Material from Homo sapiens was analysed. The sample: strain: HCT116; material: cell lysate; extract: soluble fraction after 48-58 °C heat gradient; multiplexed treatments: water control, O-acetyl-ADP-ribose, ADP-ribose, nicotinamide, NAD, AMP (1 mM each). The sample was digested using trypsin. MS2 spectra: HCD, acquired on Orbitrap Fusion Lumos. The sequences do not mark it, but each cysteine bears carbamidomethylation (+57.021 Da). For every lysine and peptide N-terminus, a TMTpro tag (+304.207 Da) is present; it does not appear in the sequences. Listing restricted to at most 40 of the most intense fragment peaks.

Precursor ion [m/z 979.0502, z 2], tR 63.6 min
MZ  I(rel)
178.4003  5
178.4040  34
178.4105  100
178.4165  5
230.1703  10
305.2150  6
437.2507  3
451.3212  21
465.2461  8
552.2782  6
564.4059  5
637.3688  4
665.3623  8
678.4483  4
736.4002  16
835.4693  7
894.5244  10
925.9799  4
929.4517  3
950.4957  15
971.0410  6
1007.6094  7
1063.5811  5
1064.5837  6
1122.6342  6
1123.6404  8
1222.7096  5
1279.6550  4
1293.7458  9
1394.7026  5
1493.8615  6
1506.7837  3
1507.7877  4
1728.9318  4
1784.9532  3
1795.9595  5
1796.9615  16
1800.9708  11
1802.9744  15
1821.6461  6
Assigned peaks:
451.3212	y(1)
564.4059	y(2)
678.4483	y(3)
894.5244	y(5)
1007.6094	y(6)
1122.6342	y(7)
465.2461	b(1)
552.2782	b(2)
665.3623	b(3)
736.4002	b(4)
835.4693	b(5)
950.4957	b(6)
1063.5811	b(7)
1279.6550	b(9)
1506.7837	b(11)
437.2507	a(1)
637.3688	a(3)
305.2150	cleaved tag
1064.5837	b(7) isotope
1123.6404	y(7) isotope
1507.7877	b(11) isotope
Best candidate: CSIAVDISENLK
Confidence in the match: 0.99
Chemical formula: C72[13C]14H147N17[15N]4O27S
Theoretical neutral mass: 1956.0847 Da
Error: +0.6 ppm
Matched intensity: 39%
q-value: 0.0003
Taxon: Homo sapiens
Stretches of unproven order: S8-E9